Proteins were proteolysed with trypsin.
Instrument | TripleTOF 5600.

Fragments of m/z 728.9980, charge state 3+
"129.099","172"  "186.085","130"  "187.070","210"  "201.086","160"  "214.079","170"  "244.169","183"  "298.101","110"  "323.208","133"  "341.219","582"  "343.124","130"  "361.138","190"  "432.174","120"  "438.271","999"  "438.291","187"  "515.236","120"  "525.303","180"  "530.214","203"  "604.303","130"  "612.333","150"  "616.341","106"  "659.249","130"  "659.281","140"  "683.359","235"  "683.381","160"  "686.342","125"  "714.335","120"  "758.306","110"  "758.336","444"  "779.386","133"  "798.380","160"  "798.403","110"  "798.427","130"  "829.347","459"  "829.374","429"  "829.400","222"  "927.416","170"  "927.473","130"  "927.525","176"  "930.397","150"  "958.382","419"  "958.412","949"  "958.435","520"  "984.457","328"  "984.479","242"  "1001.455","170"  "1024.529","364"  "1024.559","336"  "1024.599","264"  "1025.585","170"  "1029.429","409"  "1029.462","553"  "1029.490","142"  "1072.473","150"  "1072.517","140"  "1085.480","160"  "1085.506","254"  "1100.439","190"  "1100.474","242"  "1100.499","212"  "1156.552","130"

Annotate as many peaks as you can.
244.17 (y2), 341.22 (y3), 438.27 (y4), 525.30 (y5), 612.33 (y6), 683.38 (y7), 798.40 (y8), 984.46 (y10), 1085.51 (y11), 1156.55 (y12), 714.34 (y15++), 530.21 (b4), 758.34 (b6), 829.37 (b7), 958.41 (b8), 1029.46 (b9), 515.24 (b9++), 1100.47 (b10), 323.21 (y3-H2O), 1001.46 (a9), 187.07 (int. GE), 201.09 (int. AE), 361.14 (int. DASS)

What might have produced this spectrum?
[Acetyl]-SDEREVAEAATGEDASSPPPK 99%

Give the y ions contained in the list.
y2, y3, y4, y5, y6, y7, y8, y10, y11, y12 and y15.